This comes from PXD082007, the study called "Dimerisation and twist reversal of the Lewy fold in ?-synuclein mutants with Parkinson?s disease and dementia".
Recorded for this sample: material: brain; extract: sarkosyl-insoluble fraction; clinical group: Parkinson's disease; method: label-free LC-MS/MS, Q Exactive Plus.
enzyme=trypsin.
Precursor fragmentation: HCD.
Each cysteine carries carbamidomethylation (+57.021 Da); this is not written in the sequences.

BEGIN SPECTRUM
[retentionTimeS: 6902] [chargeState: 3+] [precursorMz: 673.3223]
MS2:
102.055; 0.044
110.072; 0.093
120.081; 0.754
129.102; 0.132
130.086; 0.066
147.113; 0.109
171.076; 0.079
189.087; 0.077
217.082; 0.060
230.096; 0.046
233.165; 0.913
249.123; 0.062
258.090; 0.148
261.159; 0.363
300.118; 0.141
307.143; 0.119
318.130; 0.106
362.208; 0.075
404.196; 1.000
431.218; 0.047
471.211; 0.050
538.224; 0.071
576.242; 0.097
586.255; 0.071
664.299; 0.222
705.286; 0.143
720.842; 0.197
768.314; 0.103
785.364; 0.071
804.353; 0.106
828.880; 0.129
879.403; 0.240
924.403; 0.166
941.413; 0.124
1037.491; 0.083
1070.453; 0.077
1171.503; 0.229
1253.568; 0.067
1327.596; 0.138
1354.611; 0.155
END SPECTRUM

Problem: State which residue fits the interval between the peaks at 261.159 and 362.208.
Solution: Between the peaks lies a gap of 101.049, matching threonine (T), for which the residue mass is 101.048.

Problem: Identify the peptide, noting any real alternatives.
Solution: LFTSELGVTEHVEGDPCK
Assignment confidence: 99%

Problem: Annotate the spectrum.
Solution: 102.055 -> immonium E, 110.072 -> immonium H, 120.081 -> immonium F, 129.102 -> y(1)-H2O, 130.086 -> y(1)-NH3, 147.113 -> y(1), 171.076 -> internal TS-H2O, 189.087 -> internal TS, 217.082 -> internal SE, 230.096 -> internal PC-CO, 233.165 -> a(2), 249.123 -> internal FT, 258.090 -> internal PC, 261.159 -> b(2), 300.118 -> internal TSE-H2O, 307.143 -> y(2), 318.130 -> internal TSE, 362.208 -> b(3), 404.196 -> y(3), 471.211 -> y(8) 2+, 576.242 -> y(5), 586.255 -> y(10) 2+, 664.299 -> y(12) 2+, 705.286 -> y(6), 720.842 -> y(13) 2+, 785.364 -> y(14) 2+, 804.353 -> y(7), 828.880 -> y(15) 2+, 879.403 -> y(16) 2+, 941.413 -> y(8), 1070.453 -> y(9), 1171.503 -> y(10), 1327.596 -> y(12)